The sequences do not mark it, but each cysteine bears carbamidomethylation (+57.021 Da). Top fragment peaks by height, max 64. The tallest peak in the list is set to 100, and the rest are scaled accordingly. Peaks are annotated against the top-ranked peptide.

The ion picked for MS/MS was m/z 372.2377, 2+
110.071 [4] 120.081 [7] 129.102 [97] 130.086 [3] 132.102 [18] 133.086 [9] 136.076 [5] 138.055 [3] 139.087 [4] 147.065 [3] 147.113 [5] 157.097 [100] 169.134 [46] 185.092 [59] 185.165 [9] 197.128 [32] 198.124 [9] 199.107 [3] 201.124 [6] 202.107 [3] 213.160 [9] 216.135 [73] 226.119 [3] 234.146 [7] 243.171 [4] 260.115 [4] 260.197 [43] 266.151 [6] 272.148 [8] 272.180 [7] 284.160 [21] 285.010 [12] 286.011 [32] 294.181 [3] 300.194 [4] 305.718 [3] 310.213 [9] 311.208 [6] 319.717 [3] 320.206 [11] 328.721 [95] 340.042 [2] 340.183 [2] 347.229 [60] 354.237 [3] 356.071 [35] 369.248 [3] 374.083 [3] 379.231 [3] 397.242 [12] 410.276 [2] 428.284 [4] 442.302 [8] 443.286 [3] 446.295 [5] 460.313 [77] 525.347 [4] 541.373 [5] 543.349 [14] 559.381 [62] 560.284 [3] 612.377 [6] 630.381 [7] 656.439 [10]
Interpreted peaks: 132.102 y1, 260.197 y2, 347.229 y3, 460.313 y4, 559.381 y5, 656.439 y6, 328.721 y6 2+, 185.092 b2, 284.160 b3, 397.242 b4, 612.377 b6, 243.171 y2-NH3, 442.302 y4-H2O, 443.286 y4-NH3, 541.373 y5-H2O, 319.717 y6-H2O 2+, 320.206 y6-NH3 2+, 266.151 b3-H2O, 379.231 b4-H2O, 157.097 a2, 369.248 a4, 169.134 internal-PV-CO, 185.165 internal-VL-CO, 197.128 internal-PV, 198.124 internal-SK-H2O, 201.124 internal-LS, 213.160 internal-VL, 216.135 internal-SK, 300.194 internal-VLS, 310.213 internal-PVL, 428.284 internal-VLSK
Ranking:
1) SPVLSKL (0.99)
Modified residues: none; Formula: C34H62N8O10; Calculated monoisotopic mass: 742.4589 Da; Mass error: +2.6 ppm; Intensity explained: 72%; Bond coverage: 6 of 6; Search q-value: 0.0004; Source protein: Cytochrome b-c1 complex subunit 7, mitochondrial (QCR7, P00128); Taxon: Saccharomyces cerevisiae; Specificity: one end was not made by the enzyme; Residues whose order the peaks leave open: none

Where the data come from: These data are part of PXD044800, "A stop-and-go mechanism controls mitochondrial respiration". Source organism: Saccharomyces cerevisiae. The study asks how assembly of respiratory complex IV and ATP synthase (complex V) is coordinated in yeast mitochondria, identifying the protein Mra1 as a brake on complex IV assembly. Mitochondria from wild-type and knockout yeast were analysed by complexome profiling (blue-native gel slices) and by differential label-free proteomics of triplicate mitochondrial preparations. Recorded for this sample: material: mitochondria. The protease here was trypsin. What were the spectra measured on? Orbitrap Exploris 480.